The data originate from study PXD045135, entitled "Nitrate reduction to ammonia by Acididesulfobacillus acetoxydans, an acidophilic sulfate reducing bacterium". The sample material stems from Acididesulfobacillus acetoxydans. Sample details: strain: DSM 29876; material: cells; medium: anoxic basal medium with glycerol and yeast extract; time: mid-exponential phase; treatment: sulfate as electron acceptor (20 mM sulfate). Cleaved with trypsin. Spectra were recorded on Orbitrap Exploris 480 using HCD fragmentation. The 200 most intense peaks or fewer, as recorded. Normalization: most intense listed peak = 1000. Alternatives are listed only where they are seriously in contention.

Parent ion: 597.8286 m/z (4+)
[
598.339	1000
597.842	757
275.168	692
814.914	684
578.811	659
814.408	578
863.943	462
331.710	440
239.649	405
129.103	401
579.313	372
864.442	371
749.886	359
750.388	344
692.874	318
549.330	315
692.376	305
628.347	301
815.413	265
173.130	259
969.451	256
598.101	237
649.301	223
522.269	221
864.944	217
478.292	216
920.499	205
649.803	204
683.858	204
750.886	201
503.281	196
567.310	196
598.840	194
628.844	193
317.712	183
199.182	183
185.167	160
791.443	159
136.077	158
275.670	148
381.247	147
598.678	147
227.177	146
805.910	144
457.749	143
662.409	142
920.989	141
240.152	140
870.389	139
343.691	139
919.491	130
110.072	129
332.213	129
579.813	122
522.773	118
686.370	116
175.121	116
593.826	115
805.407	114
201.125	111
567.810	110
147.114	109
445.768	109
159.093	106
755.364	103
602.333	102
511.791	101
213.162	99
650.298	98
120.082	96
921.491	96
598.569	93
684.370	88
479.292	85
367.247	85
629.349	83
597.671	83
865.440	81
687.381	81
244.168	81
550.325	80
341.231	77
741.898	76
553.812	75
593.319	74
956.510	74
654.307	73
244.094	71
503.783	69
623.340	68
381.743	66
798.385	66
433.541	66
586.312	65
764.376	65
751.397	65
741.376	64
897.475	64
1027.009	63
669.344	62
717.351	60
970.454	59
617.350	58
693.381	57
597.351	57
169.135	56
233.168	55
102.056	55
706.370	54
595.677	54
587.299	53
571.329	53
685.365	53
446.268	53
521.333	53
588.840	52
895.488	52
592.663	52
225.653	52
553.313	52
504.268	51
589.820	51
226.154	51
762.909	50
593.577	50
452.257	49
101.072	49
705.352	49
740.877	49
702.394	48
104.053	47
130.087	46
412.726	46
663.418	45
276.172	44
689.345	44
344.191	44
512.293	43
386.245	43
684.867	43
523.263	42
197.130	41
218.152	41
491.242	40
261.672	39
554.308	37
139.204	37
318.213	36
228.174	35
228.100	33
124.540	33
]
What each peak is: 101.07 imm. Q | 102.06 imm. E | 110.07 imm. H | 175.12 y1 | 185.17 int(LV-28) | 213.16 int(LV) | 239.65 b4^2+ | 240.15 b4^2+ iso1 | 244.09 int(DQ) | 275.17 b5^2+ | 275.67 b5^2+ iso1 | 276.17 b5^2+ iso2 | 331.71 b6^2+ | 332.21 b6^2+ iso1 | 341.23 b3 | 343.69 y6^2+ | 344.19 y6^2+ iso1 | 381.25 b7^2+ | 445.77 b8^2+ | 446.27 b8^2+ iso1 | 457.75 y8^2+ | 478.29 b4 | 479.29 b4 iso1 | 503.28 b9^2+ | 503.78 b9^2+ iso1 | 521.33 a5 | 522.27 y9^2+ | 522.77 y9^2+ iso1 | 549.33 b5 | 567.31 b10^2+ | 567.81 b10^2+ iso1 | 578.81 y10^2+ | 579.31 y10^2+ iso1 | 579.81 y10^2+ iso2 | 593.32 precursor-18^4+ | 593.58 precursor-17^4+ | 593.83 precursor-17^4+ iso1 | 628.35 y11^2+ | 628.84 y11^2+ iso1 | 629.35 y11^2+ iso2 | 662.41 b6 | 663.42 b6 iso1 | 669.34 y6-17 | 683.86 y12-17^2+ | 686.37 y6 | 692.38 y12^2+ | 692.87 y12^2+ iso1 | 693.38 y12^2+ iso2 | 740.88 y13-18^2+ | 741.38 y13-17^2+ | 749.89 y13^2+ | 750.39 y13^2+ iso1 | 750.89 y13^2+ iso2 | 798.39 y7-17 | 805.41 y14-18^2+ | 805.91 y14-17^2+ | 814.41 y14^2+ | 814.91 y14^2+ iso1 | 815.41 y14^2+ iso2 | 863.94 y15^2+ | 864.44 y15^2+ iso1 | 864.94 y15^2+ iso2 | 865.44 y15^2+ iso3 | 920.50 y16^2+
Putative peptide: RAIHALVEDQVLEVEPGRNSR [very high]
Mods: none | Formula: C101H170N34O33 | Calculated monoisotopic mass: 2387.2670 Da | Error: +7.7 ppm | Cleavages seen: 13 of 20 | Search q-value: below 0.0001